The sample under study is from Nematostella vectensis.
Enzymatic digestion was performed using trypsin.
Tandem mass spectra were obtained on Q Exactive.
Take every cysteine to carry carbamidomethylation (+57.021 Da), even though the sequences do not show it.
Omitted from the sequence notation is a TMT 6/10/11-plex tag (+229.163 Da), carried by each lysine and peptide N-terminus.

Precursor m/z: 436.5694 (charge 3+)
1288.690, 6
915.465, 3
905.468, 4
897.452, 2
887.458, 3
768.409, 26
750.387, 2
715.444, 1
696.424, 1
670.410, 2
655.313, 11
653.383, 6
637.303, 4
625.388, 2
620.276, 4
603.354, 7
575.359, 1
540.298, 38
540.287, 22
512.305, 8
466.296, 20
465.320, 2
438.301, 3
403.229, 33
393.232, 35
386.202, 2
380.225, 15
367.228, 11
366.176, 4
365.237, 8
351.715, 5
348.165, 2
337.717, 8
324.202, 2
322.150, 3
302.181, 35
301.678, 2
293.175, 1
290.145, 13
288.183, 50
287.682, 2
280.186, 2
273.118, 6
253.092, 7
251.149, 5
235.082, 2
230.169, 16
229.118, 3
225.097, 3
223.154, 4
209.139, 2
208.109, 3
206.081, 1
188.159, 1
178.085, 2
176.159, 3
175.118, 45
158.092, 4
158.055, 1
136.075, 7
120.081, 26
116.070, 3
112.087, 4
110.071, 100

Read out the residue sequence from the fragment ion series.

The precursor ion (m/z 436.5694, charge 3+) has a neutral mass of 1306.686 Da.

Stepping through the y ions from the C-terminus, beginning from water plus a proton (19.018):
y1 175.118: +156.100 = R
y2 290.145: +115.027 = D
y3 403.229: +113.084 = L/I
y4 540.287: +137.058 = H
y5 655.313: +115.026 = D
y7 915.465: +260.152 = a gap that could be F + L/I
MH+ minus the last y ion: 392.23 = Y with the terminal +229.16

b series, N-terminal residue first, counted from a proton (1.007):
b1 393.232: +392.225 = Y with the terminal +229.16
b2 540.298: +147.066 = F
b3 653.383: +113.085 = L/I
b4 768.409: +115.026 = D
b5 905.468: +137.059 = H
(MH+ - H2O) less the final b ion: 384.22 = a gap (residues unknown)

Match: YFLDHLDR, calculated mass 1306.687 Da. Caveat: nothing in these steps tells L from I.

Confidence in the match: very strong
Peak labels: 110.07 [imm(H)]; 112.09 [imm(R-NH3)]; 120.08 [imm(F)]; 136.08 [imm(Y)]; 158.09 [y1-NH3]; 175.12 [y1]; 223.15 [HL-CO internal]; 225.10 [DH-CO internal]; 229.12 [LD internal]; 230.17 [tag ion]; 251.15 [HL internal]; 253.09 [DH internal]; 273.12 [y2-NH3]; 290.15 [y2]; 365.24 [a1]; 366.18 [LDH internal]; 386.20 [y3-NH3]; 393.23 [b1]; 403.23 [y3]; 512.31 [a2]; 540.29 [y4]; 540.30 [b2]; 625.39 [a3]; 637.30 [y5-H2O]; 653.38 [b3]; 655.31 [y5]; 750.39 [y6-H2O]; 768.41 [b4]; 887.46 [b5-H2O]; 897.45 [y7-H2O]; 905.47 [b5]; 915.47 [y7]